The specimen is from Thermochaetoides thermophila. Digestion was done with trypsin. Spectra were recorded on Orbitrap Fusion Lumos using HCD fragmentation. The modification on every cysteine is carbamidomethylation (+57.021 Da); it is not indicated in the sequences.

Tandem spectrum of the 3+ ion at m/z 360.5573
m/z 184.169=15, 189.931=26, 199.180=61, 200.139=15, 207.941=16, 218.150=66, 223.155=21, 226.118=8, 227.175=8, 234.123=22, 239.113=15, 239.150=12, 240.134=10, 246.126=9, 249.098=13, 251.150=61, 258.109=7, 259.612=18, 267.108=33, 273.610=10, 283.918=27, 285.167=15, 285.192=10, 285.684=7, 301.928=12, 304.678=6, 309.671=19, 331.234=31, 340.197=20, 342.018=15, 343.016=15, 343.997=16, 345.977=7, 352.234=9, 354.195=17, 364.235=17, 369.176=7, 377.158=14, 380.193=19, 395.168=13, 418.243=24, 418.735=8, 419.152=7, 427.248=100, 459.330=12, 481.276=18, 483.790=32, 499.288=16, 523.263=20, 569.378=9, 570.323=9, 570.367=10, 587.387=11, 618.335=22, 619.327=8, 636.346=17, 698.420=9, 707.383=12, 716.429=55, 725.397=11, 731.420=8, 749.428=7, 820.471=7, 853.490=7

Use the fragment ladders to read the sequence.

The precursor ion at m/z 360.5573 carries charge 3+, so its neutral mass is 1078.650 Da.

y ions, from the C-terminus, starting at water plus a proton (19.018):
y2 218.150: +199.132 = perhaps A + K (order unknown)
y3 331.234: +113.084 = L/I
y4 459.330: +128.096 = K
y5 587.387: +128.057 = Q
y6 716.429: +129.042 = E
y7 853.490: +137.061 = H
Last y ion to whole peptide (MH+): 226.17 = maybe L/I + L/I

b ladder from the N-terminus, baseline proton = 1.007:
b2 227.175: +226.168 = maybe L/I + L/I
b3 364.235: +137.060 = H
b 749.428: +385.193 = residues not identified by this step
From the final b ion to the full peptide (MH+, water subtracted): 312.22 = maybe R + R

That gives <gap 226.168>HEQKL<gap 199.132>; these steps do not settle the rest. Read L as L or I.

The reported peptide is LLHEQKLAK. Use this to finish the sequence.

226.168 Da is LL, whose residues add up to 226.168.
199.132 Da is AK, whose residues add up to 199.132.
Calculated mass 1078.650 Da; observed 1078.650 Da.

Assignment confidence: very strong
Fragment ions:
m/z 199.180: a2
m/z 200.139: y2-H2O
m/z 218.150: y2
m/z 223.155: internal LH-CO
m/z 227.175: b2
m/z 239.113: internal HE-CO
m/z 249.098: internal HE-H2O
m/z 251.150: internal LH
m/z 258.109: internal EQ
m/z 267.108: internal HE
m/z 285.167: y7^3
m/z 285.684: y5-NH3^2
m/z 331.234: y3
m/z 364.235: b3
m/z 377.158: internal HEQ-H2O
m/z 380.193: internal LHE
m/z 395.168: internal HEQ
m/z 418.243: y7-H2O^2
m/z 418.735: y7-NH3^2
m/z 427.248: y7^2
m/z 459.330: y4
m/z 483.790: y8^2
m/z 499.288: internal EQKL
m/z 523.263: internal HEQK
m/z 587.387: y5
m/z 698.420: y6-H2O
m/z 716.429: y6
m/z 731.420: b6-H2O
m/z 749.428: b6
m/z 853.490: y7